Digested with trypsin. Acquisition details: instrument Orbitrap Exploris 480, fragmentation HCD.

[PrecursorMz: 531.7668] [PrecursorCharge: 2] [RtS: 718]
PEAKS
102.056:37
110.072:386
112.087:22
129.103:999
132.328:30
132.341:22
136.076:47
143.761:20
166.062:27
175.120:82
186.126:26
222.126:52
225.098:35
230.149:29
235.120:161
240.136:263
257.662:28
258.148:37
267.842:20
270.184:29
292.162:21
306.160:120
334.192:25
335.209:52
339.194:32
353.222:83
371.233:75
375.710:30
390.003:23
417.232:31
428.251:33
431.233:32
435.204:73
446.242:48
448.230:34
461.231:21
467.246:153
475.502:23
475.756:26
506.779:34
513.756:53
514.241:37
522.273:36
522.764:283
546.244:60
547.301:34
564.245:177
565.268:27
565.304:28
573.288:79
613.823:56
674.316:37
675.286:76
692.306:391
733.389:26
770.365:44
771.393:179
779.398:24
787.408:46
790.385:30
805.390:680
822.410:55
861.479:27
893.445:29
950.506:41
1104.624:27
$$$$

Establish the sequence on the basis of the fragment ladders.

At charge 2+, a precursor m/z of 531.7668 gives a neutral mass of 1061.519 Da.

y ladder, read from the C-terminal end, beginning with water plus a proton (19.018):
y1 175.120: +156.102 = R
y2 306.160: +131.040 = M
y3 435.204: +129.044 = E
y4 564.245: +129.041 = E
y5 692.306: +128.061 = Q
y6 805.390: +113.084 = L/I
Whole peptide (MH+) minus the last y ion: 257.14 = possibly A + W, or E + K, or R + T (order not shown)

b-ion ladder, read starting at the N-terminus, from a single proton (1.007):
b2 258.148: +257.141 = possibly E + K, or R + T (order not shown)
b3 371.233: +113.085 = L/I

Sequence with mass gaps: {257.141}LQEEMR. Leu and Ile weigh the same, so both are written L.

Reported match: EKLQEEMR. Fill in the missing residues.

EK accounts for the 257.141 gap (calc. 257.138).
The peptide's calculated mass is 1061.518 Da.

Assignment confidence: secure
Annotated peaks:
a1: 102.056
imm. R-NH3: 112.087
y1: 175.120
a2: 230.149
b2-H2O: 240.136
b2: 258.148
y2: 306.160
b3-H2O: 353.222
b3: 371.233
y3: 435.204
y7^2: 467.246
precursor-H2O^2: 522.764
y4: 564.245
y5-NH3: 675.286
y5: 692.306
y6: 805.390